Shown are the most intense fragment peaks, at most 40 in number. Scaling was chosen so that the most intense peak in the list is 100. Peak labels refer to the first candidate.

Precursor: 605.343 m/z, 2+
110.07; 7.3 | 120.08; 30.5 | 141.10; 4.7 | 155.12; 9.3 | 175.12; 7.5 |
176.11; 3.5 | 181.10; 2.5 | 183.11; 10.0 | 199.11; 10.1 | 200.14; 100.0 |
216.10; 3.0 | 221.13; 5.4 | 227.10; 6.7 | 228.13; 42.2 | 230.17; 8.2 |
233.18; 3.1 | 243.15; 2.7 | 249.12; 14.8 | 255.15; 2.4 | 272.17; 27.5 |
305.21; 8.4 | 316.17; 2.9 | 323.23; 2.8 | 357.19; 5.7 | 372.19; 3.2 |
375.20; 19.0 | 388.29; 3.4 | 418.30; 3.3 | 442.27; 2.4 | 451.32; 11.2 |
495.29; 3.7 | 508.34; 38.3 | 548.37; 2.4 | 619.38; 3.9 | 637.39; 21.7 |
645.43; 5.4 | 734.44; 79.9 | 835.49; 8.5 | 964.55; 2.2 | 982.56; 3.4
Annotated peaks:
451.32: y(1) +K(+304.21)
508.34: y(2) +G
637.39: y(3) +E
734.44: y(4) +P
835.49: y(5) +T
982.56: y(6) +F
228.13: b(2) +NI
375.20: b(3) +F
619.38: y(3)-H2O
964.55: y(6)-H2O
357.19: b(3)-H2O
200.14: a(2)
181.10: TP-H2O internal
199.11: TP internal
221.13: FT-CO internal
227.10: PE internal
249.12: FT internal
120.08: Imm-F
305.21: whole tag
Top hit: NIFTPEGK(+304.21), firm, 99%
PTMs: a TMTpro tag on K8; Chemical formula: C49[13C]7H89N11[15N]2O16; Monoisotopic mass: 1208.6726 Da; Intensity explained: 78%; Bonds covered: 6 of 7; Source protein: Mitochondrial carnitine/acylcarnitine carrier protein (SLC25A20, O43772); Protein positions: 195-202; Stretches of unproven order: N1-I2

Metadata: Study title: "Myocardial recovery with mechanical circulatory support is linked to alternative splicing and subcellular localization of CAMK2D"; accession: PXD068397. Source organism: Homo sapiens. Protease for the digest: trypsin. Instrument used: Q Exactive HF-X. Peaks come from MaxQuant's processed lists, in which most multiply charged fragments are given as 1+.